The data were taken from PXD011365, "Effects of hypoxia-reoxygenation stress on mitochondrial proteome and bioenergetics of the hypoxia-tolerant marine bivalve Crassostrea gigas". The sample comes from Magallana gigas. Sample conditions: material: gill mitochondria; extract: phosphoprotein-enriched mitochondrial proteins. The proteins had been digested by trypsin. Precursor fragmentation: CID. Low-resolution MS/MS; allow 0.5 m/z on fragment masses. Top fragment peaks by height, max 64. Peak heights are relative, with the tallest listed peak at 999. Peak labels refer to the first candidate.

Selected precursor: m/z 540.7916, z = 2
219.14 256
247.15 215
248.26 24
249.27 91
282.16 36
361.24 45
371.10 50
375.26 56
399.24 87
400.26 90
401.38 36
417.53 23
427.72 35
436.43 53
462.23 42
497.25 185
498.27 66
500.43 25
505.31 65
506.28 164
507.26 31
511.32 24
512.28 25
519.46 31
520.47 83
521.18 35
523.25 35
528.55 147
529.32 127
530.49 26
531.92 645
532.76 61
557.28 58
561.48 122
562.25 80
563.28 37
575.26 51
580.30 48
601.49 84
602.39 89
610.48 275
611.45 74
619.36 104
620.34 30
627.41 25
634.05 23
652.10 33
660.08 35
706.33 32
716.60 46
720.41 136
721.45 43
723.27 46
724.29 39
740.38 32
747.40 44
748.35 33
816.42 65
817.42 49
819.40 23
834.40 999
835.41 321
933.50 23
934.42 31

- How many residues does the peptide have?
  The peptide is 9 residues long.

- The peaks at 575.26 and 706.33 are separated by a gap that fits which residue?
  The two peaks differ by 131.07; this matches methionine (M), residue mass 131.04.

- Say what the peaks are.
  375.26 y3+ | 506.28 y4+ | 619.36 y5+ | 720.41 y6+ | 834.40 y7+ | 933.50 y8+ | 247.15 b2+ | 361.24 b3+ | 462.23 b4+ | 575.26 b5+ | 706.33 b6+ | 819.40 b7+ | 934.42 b8+ | 602.39 y5-NH3+ | 816.42 y7-H2O+ | 557.28 b5-H2O+ | 219.14 a2+ | 531.92 p-H2O++ | 507.26 y4+ M+1 | 620.34 y5+ M+1 | 721.45 y6+ M+1 | 835.41 y7+ M+1

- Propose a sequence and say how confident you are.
  FVNTIMLDK 0.99